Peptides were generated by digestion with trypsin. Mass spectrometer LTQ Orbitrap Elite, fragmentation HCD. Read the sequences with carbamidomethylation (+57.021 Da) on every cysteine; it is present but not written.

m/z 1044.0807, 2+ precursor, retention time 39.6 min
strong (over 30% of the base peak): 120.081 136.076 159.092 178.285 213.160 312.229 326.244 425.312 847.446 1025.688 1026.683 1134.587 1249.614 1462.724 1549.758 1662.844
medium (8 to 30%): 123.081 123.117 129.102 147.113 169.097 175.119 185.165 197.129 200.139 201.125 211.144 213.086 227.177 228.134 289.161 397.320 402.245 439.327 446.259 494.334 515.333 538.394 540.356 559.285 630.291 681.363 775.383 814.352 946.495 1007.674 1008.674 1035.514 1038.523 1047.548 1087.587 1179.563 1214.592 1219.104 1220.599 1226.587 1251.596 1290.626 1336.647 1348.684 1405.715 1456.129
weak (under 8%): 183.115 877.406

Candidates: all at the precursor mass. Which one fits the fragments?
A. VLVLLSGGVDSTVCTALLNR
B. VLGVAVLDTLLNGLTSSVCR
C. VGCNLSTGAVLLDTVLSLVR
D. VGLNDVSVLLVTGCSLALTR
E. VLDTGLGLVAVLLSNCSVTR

VLVLLSGGVDSTVCTALLNR, labeled A.

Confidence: 0.99
Fragment matches: 175.119 -> y1, 289.161 -> y2, 402.245 -> y3, 515.333 -> y4, 847.446 -> y7, 1047.548 -> y9, 1134.587 -> y10, 1249.614 -> y11, 1348.684 -> y12, 1405.715 -> y13, 1462.724 -> y14, 1549.758 -> y15, 775.383 -> y15^2+, 1662.844 -> y16, 213.160 -> b2, 312.229 -> b3, 425.312 -> b4, 538.394 -> b5, 559.285 -> y10-NH3^2+, 185.165 -> a2, 200.139 -> int LN-CO, 201.125 -> int LS, 227.177 -> int LL, 228.134 -> int LN, 326.244 -> int LVL, 439.327 -> int LVLL